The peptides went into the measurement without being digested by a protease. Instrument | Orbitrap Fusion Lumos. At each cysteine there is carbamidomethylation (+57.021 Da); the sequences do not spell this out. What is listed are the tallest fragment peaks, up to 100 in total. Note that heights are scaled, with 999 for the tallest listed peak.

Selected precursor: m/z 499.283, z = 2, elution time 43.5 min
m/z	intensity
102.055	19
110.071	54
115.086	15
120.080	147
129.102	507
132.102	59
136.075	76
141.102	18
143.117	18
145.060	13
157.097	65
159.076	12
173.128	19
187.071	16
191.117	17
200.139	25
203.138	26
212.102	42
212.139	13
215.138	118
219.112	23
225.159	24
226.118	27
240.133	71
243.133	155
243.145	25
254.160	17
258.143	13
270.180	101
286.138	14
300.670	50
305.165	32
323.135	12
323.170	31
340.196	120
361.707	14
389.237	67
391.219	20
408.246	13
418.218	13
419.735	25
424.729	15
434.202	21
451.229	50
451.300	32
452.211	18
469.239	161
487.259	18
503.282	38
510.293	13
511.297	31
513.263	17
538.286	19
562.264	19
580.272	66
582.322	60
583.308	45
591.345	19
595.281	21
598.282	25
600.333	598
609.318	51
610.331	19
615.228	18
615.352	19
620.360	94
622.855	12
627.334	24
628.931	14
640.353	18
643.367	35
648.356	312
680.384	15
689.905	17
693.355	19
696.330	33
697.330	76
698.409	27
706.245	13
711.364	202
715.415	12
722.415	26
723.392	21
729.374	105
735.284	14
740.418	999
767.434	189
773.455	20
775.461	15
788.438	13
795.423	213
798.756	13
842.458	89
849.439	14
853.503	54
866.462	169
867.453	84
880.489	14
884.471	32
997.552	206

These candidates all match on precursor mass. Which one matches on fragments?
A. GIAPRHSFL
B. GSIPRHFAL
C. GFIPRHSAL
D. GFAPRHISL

The peptide is GSIPRHFAL (B). Matches among the b and y ions: 2 for A, 12 for B, 5 for C and 2 for D.

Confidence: 0.99
Matched peaks: 132.102 [y1] | 203.138 [y2] | 487.259 [y4] | 643.367 [y5] | 740.418 [y6] | 853.503 [y7] | 145.060 [b2] | 258.143 [b3] | 511.297 [b5] | 648.356 [b6] | 795.423 [b7] | 866.462 [b8] | 723.392 [y6-NH3] | 240.133 [b3-H2O] | 849.439 [b8-NH3] | 424.729 [b8-H2O^2+] | 620.360 [a6] | 767.434 [a7] | 997.552 [precursor] | 391.219 [internal-PRH] | 538.286 [internal-PRHF] | 110.071 [Imm-H] | 120.080 [Imm-F]